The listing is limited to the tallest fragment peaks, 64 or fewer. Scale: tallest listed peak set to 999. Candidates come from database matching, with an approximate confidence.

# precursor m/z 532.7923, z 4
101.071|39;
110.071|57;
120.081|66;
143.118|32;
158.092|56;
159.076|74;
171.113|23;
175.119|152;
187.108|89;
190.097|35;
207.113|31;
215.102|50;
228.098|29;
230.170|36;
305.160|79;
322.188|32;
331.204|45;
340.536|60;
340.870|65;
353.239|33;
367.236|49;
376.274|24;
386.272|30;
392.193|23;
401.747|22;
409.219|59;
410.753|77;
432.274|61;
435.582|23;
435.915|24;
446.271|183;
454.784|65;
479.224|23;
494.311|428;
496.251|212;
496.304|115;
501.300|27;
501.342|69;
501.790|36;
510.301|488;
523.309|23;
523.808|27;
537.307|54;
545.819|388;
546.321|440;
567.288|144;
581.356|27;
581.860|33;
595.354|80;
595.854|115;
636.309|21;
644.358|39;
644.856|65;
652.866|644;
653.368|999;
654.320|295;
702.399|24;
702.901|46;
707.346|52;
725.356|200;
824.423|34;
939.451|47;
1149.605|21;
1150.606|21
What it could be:
1. [TMT6plex]-RPLHSAQAVDVASASSFR (0.99)
PTMs: a TMT 6/10/11-plex tag on the N-terminus | Chemical formula: C89[13C]4H151N28[15N]O28 | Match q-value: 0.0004 | From protein: Aminopeptidase B (Rnpep, O09175) | Protein's organism: Rattus norvegicus | Observed mass: 2127.140 Da
Annotation: b10++ isotope 653.368; b10++ 652.866; b7++ 510.301; b8++ isotope 546.321; b8++ 545.819; y6+ 654.320; y4+ 496.251; y7+ 725.356; b6++ 446.271; y1+ 175.119; y5+ 567.288; b9++ isotope 595.854; int. VD-CO 187.108; b9++ 595.354; y2-NH3+ 305.160; b5++ 410.753; int. SA 159.076; imm(F) 120.081; b7+++ isotope 340.870; b7+++ 340.536; y3+ 409.219; imm(H) 110.071; y1-NH3+ 158.092; b8-NH3++ 537.307; y7-H2O+ 707.346; int. VD 215.102; b4++ 367.236; y9+ 939.451; b10-NH3++ 644.358; imm(Q) 101.071; tag ion 230.170; b7-NH3++ 501.790; y8+ 824.423; y2+ 322.188; int. AV-CO 143.118; b1+ 386.272; b7-H2O++ 501.300; b10+++ isotope 435.915; b11++ 702.399; y4-NH3+ 479.224; y3-NH3+ 392.193; b10+++ 435.582; int. AV 171.113; b5-H2O++ 401.747; y6-H2O+ 636.309

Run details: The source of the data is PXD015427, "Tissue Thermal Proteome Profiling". The sample comes from Rattus norvegicus. The protease used was trypsin. Acquired on Q Exactive with HCD.